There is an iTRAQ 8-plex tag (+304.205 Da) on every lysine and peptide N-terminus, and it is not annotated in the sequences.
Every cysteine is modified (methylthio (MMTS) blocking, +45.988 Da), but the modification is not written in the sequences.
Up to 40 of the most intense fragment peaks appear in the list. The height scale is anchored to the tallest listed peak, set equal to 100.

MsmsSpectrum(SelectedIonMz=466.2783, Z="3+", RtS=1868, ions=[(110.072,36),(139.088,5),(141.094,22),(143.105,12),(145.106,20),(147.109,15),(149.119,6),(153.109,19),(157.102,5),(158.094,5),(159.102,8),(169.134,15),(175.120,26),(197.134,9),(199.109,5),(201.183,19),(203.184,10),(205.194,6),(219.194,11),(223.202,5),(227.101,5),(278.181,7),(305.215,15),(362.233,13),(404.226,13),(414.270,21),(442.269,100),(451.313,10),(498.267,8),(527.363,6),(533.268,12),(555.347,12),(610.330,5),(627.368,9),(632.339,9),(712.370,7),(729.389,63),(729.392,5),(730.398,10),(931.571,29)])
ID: HLLPVETQR
Confidence: confident, 99%
Modifications: only the fixed ones
Intensity explained: 55%
Protein: Cytoplasmic dynein 1 heavy chain 1 (DYNC1H1, Q14204)
Protein positions: 1559-1567
Organism: Homo sapiens
Stretches of unproven order: T7-Q8
Marked peaks: 442.269 b1, 729.389 y6, 110.072 imm(H), 175.120 y1, 414.270 a1, 305.215 cleaved tag, 404.226 y3, 555.347 b2, 533.268 y4, 730.398 y6 M+1, 632.339 y5, 278.181 b2^2, 712.370 y6-17, 527.363 a2, 158.094 y1-17

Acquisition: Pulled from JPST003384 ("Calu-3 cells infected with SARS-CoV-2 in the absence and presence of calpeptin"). The sample is from Homo sapiens. The proteins underwent trypsin digestion. Acquired on TripleTOF 5600.